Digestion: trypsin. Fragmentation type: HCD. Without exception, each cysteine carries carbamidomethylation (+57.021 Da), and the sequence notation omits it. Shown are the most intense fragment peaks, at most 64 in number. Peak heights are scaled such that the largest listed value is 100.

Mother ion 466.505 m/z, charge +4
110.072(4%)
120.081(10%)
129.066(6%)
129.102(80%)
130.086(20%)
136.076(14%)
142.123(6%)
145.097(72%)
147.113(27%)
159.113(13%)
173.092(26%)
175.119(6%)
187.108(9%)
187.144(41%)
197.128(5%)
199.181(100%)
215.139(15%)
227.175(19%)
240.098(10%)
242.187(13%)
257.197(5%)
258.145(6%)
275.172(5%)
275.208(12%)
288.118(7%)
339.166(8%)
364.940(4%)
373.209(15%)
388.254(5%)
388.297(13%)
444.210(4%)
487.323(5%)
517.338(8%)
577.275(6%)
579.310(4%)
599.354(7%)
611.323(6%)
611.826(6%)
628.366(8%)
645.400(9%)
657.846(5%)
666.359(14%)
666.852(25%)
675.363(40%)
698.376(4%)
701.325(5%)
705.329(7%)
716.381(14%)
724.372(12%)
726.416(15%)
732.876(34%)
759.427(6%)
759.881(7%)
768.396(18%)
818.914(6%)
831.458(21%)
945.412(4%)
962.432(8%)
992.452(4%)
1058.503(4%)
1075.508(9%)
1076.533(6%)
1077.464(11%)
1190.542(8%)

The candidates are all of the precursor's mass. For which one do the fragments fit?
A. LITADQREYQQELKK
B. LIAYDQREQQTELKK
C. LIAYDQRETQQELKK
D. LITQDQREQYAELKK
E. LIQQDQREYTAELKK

Best fit: A

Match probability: 99%
Ions assigned:
- 199.18: a2
- 129.10: y1-H2O
- 145.10: int TA-CO
- 187.14: int IT-CO
- 675.36: y10++
- 732.88: y11++
- 147.11: y1
- 173.09: int TA
- 666.85: y10-NH3++
- 130.09: y1-NH3
- 227.18: b2
- 768.40: y12++
- 215.14: int IT
- 136.08: Y immonium
- 666.36: y10-H2O++
- 242.19: int LK
- 388.30: y3
- 724.37: y11-NH3++
- 275.21: y2
- 645.40: y5
- 517.34: y4
- 628.37: y5-NH3
- 759.88: y12-NH3++
- 288.12: int TAD
- 577.28: int QREY
- 818.91: y13++
- 257.20: y2-H2O
- 197.13: int IT-H2O